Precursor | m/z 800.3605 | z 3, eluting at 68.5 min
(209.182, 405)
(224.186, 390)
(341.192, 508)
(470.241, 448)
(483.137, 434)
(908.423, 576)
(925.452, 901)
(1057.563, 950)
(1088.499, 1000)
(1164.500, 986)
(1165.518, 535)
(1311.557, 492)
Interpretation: DERFEQSASNFYQQQAEGHK
Conf.: probable
PTMs: none | Formula: C102H147N31O37 | Precursor mass error: +0.9 ppm | Share of listed intensity explained: 64% | Cleavages seen: 5 of 19 | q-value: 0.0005 | From protein: Bridging integrator 2 (Bin2, D3Z6Q9) | Position in protein: 40-59 | Stretches of unproven order: D1-N10, Q13-A16, G18-K20
Annotation:
(209.182, 405) <n/a>
(224.186, 390) <n/a>
(341.192, 508) <y3>
(470.241, 448) <y4>
(483.137, 434) <n/a>
(908.423, 576) <y8-NH3>
(925.452, 901) <y8>
(1057.563, 950) <n/a>
(1088.499, 1000) <y9>
(1164.500, 986) <b10>
(1165.518, 535) <n/a>
(1311.557, 492) <b11>

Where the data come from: Taxonomy: Mus musculus. Enzymatic digestion was performed using trypsin. Tandem mass spectra were obtained on Orbitrap Exploris 480 by means of HCD fragmentation.